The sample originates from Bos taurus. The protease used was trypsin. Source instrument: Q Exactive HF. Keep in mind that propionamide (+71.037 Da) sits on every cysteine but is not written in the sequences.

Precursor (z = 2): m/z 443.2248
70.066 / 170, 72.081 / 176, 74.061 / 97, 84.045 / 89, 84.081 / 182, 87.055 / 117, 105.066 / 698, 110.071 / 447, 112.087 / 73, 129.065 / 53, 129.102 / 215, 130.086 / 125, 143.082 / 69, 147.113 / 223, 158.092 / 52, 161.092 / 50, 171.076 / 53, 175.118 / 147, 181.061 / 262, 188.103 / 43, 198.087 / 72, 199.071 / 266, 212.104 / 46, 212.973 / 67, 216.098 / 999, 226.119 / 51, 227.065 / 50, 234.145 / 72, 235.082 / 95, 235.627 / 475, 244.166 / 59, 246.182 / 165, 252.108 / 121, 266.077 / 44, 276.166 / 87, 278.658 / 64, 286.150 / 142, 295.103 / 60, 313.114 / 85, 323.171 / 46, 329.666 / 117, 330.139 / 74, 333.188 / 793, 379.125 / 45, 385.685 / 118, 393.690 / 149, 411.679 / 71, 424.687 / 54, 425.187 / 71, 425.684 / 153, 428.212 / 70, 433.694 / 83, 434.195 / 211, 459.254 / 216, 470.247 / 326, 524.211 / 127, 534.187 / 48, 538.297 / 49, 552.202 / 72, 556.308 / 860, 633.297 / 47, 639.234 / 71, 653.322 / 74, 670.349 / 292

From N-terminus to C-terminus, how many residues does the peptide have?
Residue count: 8.

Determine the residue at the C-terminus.
Residue: lysine (K).

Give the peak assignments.
y1 147.113; y2 234.145; y4 459.254; y5 556.308; y5²⁺ 278.658; y6 670.349; b2 216.098; b3 330.139; y1-H2O 129.102; y1-NH3 130.086; y5-H2O 538.297; y6-NH3 653.322; b2-H2O 198.087; b2-NH3 199.071; b3-NH3 313.114; a2 188.103; internal-PPQ 323.171; imm(P) 70.066; imm(Q-NH3) 84.045; imm(K-NH3) 84.081; imm(N) 87.055

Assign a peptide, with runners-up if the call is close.
SQNPPQSK
Probability correct: 99%

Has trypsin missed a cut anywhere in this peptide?
None were missed.

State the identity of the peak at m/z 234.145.
m/z 234.145 is labelled y2, which refers to the last 2 residues (SK), charge 1+.

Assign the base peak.
m/z 216.098 is labelled b2, which refers to the first 2 residues (SQ), charge 1+.